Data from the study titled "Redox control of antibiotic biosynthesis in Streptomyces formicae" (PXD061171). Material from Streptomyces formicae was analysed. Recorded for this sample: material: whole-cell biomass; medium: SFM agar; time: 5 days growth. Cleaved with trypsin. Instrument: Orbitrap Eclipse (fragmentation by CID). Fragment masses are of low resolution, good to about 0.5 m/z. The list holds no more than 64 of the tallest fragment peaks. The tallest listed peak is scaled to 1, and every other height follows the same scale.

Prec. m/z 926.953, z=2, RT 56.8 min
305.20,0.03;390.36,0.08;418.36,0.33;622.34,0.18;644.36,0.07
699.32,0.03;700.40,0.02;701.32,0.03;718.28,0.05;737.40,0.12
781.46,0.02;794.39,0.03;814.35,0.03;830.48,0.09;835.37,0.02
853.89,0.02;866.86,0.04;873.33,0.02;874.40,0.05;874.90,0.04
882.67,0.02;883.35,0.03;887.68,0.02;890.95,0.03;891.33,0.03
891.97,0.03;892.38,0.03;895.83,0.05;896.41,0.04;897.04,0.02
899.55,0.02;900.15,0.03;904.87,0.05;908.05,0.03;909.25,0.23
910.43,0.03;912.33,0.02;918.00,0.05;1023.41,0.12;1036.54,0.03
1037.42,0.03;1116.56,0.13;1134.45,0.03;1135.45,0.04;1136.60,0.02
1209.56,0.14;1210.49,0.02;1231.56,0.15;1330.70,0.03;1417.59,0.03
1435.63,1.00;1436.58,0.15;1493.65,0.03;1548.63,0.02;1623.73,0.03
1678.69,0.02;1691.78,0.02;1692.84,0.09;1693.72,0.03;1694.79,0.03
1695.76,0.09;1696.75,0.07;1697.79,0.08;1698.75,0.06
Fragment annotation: 622.34 (y6) | 737.40 (y7 +D) | 909.25 (y9 +GD) | 1023.41 (y11 +GG) | 1209.56 (y13 +GE) | 1435.63 (y15 +PE) | 718.28 (y15++) | 418.36 (b1 +(+304.21)-L) | 644.36 (b3 +PE) | 701.32 (b4 +G) | 830.48 (b5 +E) | 1116.56 (b9) | 1231.56 (b10 +D) | 1330.70 (b11 +V) | 1493.65 (b12 +Y) | 1678.69 (b15 +GGA) | 835.37 (y8-NH3) | 891.33 (y9-H2O) | 1134.45 (y12-H2O) | 1135.45 (y12-NH3) | 1417.59 (y15-H2O) | 390.36 (a1) | 918.00 (parent-H2O++) | 910.43 (y9 isotope) | 1136.60 (y12-NH3 isotope) | 1210.49 (y13 isotope) | 1436.58 (y15 isotope)
First choice: (+304.21)-LPEGEGGGDDVYGGAR - secure, 99%
PTMs: a TMTpro tag on the N-terminus; Formula: C72[13C]7H122N20[15N]2O29; Share of listed intensity explained: 71%; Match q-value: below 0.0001; Protein: Membrane protein (KY5_3837, A0A291QBM4); Position in protein: 22-37; Precursor neutral mass: 1851.891 Da